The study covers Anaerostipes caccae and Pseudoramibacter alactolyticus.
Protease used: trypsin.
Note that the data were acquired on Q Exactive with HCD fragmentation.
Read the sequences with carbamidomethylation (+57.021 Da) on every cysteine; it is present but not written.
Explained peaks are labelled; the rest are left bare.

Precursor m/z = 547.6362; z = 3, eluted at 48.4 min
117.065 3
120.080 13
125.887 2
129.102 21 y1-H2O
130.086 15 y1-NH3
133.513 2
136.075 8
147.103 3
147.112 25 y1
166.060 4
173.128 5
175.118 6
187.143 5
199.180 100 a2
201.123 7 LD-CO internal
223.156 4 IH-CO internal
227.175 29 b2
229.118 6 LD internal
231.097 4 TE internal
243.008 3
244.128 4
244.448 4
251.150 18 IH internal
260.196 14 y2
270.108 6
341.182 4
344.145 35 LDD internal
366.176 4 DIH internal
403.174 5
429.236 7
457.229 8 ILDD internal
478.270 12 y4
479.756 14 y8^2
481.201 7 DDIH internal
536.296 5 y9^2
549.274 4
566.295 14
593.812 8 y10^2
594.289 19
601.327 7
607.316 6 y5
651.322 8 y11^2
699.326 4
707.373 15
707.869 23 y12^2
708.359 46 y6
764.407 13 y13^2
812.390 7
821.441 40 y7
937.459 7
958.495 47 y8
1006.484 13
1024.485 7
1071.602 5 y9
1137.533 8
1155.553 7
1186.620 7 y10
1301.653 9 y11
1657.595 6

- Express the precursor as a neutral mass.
  The value is 1639.887 Da, the product of (m/z − 1.00728) and 3.

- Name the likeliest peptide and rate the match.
  IILDDIHLTESMLK
Probability correct: 0.99

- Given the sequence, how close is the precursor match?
  With a calculated m/z of 547.6358, the error comes to +0.8 ppm.

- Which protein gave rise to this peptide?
  Glutamine--fructose-6-phosphate aminotransferase [isomerizing] (glmS, E6MEZ2, Pseudoramibacter alactolyticus), residues 276 to 289.

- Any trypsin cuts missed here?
  Missed sites: 0.

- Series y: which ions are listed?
  y1, y2, y4, y5, y6, y7, y8, y9, y10, y11, y12 and y13.